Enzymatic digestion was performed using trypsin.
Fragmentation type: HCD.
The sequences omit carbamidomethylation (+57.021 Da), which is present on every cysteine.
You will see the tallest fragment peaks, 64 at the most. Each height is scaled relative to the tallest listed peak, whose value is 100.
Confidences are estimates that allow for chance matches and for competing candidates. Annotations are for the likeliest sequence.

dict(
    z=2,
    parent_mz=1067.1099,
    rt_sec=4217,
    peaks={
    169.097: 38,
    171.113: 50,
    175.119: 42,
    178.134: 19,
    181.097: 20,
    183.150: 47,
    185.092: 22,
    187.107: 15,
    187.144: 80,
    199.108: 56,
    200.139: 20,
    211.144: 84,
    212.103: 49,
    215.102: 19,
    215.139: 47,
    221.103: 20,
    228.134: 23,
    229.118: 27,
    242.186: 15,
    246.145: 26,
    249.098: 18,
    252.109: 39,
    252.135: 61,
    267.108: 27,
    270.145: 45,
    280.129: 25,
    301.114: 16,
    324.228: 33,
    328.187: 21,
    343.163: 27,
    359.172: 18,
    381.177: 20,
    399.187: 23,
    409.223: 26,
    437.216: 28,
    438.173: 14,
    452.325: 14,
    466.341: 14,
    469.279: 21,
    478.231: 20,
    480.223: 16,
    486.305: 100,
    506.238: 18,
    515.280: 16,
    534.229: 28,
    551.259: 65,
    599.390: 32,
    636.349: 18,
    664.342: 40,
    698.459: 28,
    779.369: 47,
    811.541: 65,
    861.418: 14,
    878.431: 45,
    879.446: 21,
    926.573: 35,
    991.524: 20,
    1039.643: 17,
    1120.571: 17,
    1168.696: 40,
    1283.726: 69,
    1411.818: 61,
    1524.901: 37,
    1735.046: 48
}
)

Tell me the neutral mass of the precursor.
In daltons, 2132.205, from (m/z − 1.00728) × 2.

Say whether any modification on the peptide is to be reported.
Yes: acetylation on the N-terminus.

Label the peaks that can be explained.
mz,ion
175.119,y1 +R
486.305,y4 +PTI
599.390,y5 +I
698.459,y6 +V
811.541,y7 +I
926.573,y8 +D
1039.643,y9 +L
1168.696,y10 +E
1283.726,y11 +D
1411.818,y12 +K
1524.901,y13 +L
1735.046,y15 +PL
399.187,b4
469.279,y4-17
280.129,b3-18
381.177,b4-18
478.231,b5-18
270.145,a3
324.228,int(PLL)
328.187,int(DIV)
452.325,int(PLLK)

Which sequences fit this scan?
[Acetyl]-ASPTPLLKDELDIVIPTIR
Certainty: confident

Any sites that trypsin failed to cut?
The number of missed sites is 1: after K8.

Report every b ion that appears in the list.
b4.

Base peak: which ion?
m/z 486.305 represents y4, namely the last 4 residues (PTIR), charge 1+.